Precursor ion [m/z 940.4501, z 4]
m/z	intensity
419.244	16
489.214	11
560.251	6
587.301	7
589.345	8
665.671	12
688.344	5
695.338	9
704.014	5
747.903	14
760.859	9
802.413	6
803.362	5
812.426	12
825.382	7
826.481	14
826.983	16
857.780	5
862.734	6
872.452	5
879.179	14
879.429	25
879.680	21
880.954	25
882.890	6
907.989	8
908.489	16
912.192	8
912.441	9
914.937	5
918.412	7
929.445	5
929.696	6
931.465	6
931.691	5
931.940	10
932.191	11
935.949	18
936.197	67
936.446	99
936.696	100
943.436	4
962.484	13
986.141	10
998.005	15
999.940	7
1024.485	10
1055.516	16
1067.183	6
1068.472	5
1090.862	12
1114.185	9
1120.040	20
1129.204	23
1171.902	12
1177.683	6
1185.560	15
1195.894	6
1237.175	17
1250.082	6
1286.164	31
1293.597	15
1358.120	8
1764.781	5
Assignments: 419.24 is y3, 489.21 is b4, 560.25 is b5, 587.30 is b10^2, 665.67 is y16^3, 688.34 is b6, 695.34 is b12^2, 704.01 is y17^3, 747.90 is y12^2, 760.86 is b13^2, 812.43 is y13^2, 825.38 is b14^2, 862.73 is y21^3, 879.18 is y29^4, 879.43 is y29^4 M+1, 879.68 is y29^4 M+2, 880.95 is y14^2, 882.89 is b15^2, 918.41 is b16^2, 931.47 is b8, 935.95 is precursor-H2O^4, 936.20 is precursor-NH3^4, 936.45 is precursor-NH3^4 M+1, 936.70 is precursor-NH3^4 M+2, 943.44 is b24^3, 962.48 is y15^2, 986.14 is y24^3, 998.01 is y16^2, 999.94 is b17^2, 1024.49 is y25^3, 1055.52 is y17^2, 1067.18 is y26^3, 1068.47 is b18^2, 1090.86 is y27^3, 1114.19 is b28^3, 1120.04 is y18^2, 1129.20 is y28^3, 1171.90 is y29^3, 1185.56 is y19^2, 1250.08 is y20^2, 1293.60 is y21^2, 1358.12 is y22^2, 1764.78 is b15
Top candidate: NMKDAKDKLESEMEDAYHEHQANLLRQDLMR, 99%
Modifications: none; Elemental formula: C156H252N48O54S3; Monoisotopic mass: 3757.7611 Da; Matched intensity: 78%; Cleavages seen: 20 of 30; Protein's organism: Homo sapiens

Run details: Biological source: Homo sapiens. Conditions of this sample: strain: HEK293T; material: cells; treatment: control immunoprecipitation. Cleaved with trypsin. Precursor fragmentation: HCD.